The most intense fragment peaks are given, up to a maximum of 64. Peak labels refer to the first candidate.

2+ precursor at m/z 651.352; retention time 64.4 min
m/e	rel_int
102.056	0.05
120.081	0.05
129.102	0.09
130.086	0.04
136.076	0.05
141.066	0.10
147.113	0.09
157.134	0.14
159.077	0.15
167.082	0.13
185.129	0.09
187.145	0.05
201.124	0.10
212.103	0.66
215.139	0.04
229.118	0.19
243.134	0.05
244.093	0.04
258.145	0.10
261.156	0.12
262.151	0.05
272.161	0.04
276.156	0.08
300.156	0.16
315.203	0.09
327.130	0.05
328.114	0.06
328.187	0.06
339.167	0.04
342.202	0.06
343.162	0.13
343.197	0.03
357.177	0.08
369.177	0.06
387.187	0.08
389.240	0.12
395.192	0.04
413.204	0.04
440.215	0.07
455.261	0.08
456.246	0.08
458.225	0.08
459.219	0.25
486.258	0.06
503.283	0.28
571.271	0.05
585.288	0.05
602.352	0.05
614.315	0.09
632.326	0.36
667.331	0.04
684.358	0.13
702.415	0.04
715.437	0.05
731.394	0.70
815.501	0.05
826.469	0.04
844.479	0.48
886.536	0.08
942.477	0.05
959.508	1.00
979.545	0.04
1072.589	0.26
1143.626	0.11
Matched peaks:
959.51	y8
731.39	y6
212.10	b3-H2O
844.48	y7
632.33	y5
503.28	y4
1072.59	y9
229.12	internal LD
300.16	internal ALD
159.08	b2
157.13	internal AL-CO
343.16	internal VEN
389.24	y3
1143.63	y10
141.07	b2-H2O
258.15	y2-H2O
201.12	internal LD-CO
129.10	y1-H2O
185.13	internal AL
315.20	a4
614.32	y5-H2O
147.11	y1
456.25	internal IVEN
276.16	y2
458.23	b5
357.18	internal ENL
387.19	internal SALD
440.22	b5-H2O
342.20	internal LDI
328.19	internal DIV
486.26	y4-NH3
942.48	y8-NH3
243.13	internal LE
102.06	imm. E
244.09	internal EN
826.47	y7-H2O
339.17	internal ENL-H2O
272.16	internal SAL
130.09	y1-NH3
215.14	internal LE-CO
343.20	b4
Call: ASALDIVENLEK - 99%
Modified residues: none | Molecular formula: C56H96N14O21 | Monoisotopic mass: 1300.6874 Da | Bonds covered: 10 of 11 | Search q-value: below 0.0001 | Precursor neutral mass: 1300.689 Da | Residues the ladder does not order: A1-S2

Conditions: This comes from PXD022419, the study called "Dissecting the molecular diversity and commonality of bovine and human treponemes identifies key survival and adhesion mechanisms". Experimental condition: organism: Treponema phagedenis; material: cell pellet. Digestion enzyme: trypsin. These spectra were measured on Q Exactive.